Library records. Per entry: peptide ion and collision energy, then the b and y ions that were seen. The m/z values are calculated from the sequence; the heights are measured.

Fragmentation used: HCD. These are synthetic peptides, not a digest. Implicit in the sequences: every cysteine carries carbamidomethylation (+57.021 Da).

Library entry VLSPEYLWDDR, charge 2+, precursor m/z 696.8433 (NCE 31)
175.119 0.160 y1
213.160 0.630 b2
290.146 0.380 y2
300.192 0.200 b3
405.173 0.130 y3
547.251 0.880 y8^2+
590.767 0.310 y9^2+
591.252 0.570 y4
689.350 0.030 b6
704.336 0.410 y5
867.400 0.710 y6
996.442 0.350 y7
1093.495 1.000 y8
1180.527 0.940 y9
1293.611 0.070 y10

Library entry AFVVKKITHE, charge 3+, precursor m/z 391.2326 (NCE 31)
148.060 0.120 y1
219.113 0.310 b2
285.119 0.340 y2
314.177 0.020 y5^2+
318.181 0.050 b3
378.224 0.460 y6^2+
386.167 0.310 y3
427.758 0.620 y7^2+
477.293 1.000 y8^2+
499.251 0.230 y4
550.827 0.480 y9^2+
627.346 0.490 y5
755.441 0.470 y6
854.509 0.180 y7

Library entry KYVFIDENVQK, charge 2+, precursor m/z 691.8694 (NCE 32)
147.113 0.314 y1
275.171 0.400 y2
292.166 0.429 b2
374.240 0.200 y3
391.234 0.543 b3
488.283 0.343 y4
538.302 0.229 b4
617.325 0.429 y5
651.386 0.229 b5
732.352 0.571 y6
766.413 0.143 b6
845.436 0.486 y7
895.456 0.086 b7
992.505 1.000 y8
1009.499 0.257 b8
1091.573 0.828 y9
1108.567 0.171 b9
1236.626 0.057 b10
1254.636 0.400 y10

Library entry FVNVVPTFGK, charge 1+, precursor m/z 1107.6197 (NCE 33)
204.134 0.030 y2
247.144 0.070 b2
351.203 0.160 y3
361.187 0.480 b3
452.250 0.060 y4
460.255 0.400 b4
549.303 1.000 y5
559.324 0.070 b5
648.372 0.120 y6
747.440 0.020 y7
861.483 0.020 y8

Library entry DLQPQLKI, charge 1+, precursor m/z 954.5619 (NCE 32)
229.118 0.150 b2
260.197 0.130 y2
357.177 0.270 b3
373.281 0.190 y3
454.230 0.090 b4
501.340 0.030 y4
582.288 0.100 b5
598.392 1.000 y5
695.372 0.120 b6
726.451 0.020 y6
839.535 0.030 y7

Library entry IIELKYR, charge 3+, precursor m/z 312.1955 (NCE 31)
175.119 0.420 y1
227.175 0.030 b2
233.642 0.050 y3^2+
290.184 0.110 y4^2+
338.182 0.560 y2
354.706 0.040 y5^2+
411.248 0.110 y6^2+
466.277 0.530 y3
579.361 1.000 y4
708.404 0.820 y5

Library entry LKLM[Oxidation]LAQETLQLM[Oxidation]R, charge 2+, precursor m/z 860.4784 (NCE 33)
175.119 0.448 y1
242.186 0.821 b2
322.154 0.269 y2
355.270 0.612 b3
435.238 0.269 y3
472.268 0.164 b8^2+
502.306 0.343 b4
563.297 0.343 y4
615.390 0.179 b5
676.381 0.284 y5
686.427 0.179 b6
777.429 0.478 y6
803.936 0.194 y13^2+
906.471 0.507 y7
943.528 0.060 b8
1034.530 0.836 y8
1044.576 0.090 b9
1105.567 1.000 y9
1218.651 0.552 y10
1285.718 0.090 b11
1365.687 0.224 y11
1478.771 0.194 y12

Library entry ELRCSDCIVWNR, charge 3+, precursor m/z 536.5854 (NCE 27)
175.119 0.040 y1
238.124 0.020 y3^2+
287.658 0.110 y4^2+
289.162 0.100 y2
344.200 0.010 y5^2+
381.166 0.030 b6^2+
399.235 0.010 b3
424.216 0.030 y6^2+
461.181 0.160 b7^2+
475.241 0.780 y3
517.723 0.070 b8^2+
574.310 1.000 y4
646.298 0.020 b5
660.297 0.010 b10^2+
683.311 0.060 y10^2+
687.394 0.200 y5
739.853 0.010 y11^2+
761.325 0.150 b6
847.424 0.060 y6
921.355 0.310 b7
1034.439 0.150 b8
1133.508 0.030 b9

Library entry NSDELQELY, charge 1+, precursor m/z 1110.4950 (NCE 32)
182.081 0.130 y1
202.082 0.520 b2
295.165 0.080 y2
317.109 0.410 b3
446.152 1.000 b4
559.236 0.390 b5
687.294 0.120 b6
816.337 0.210 b7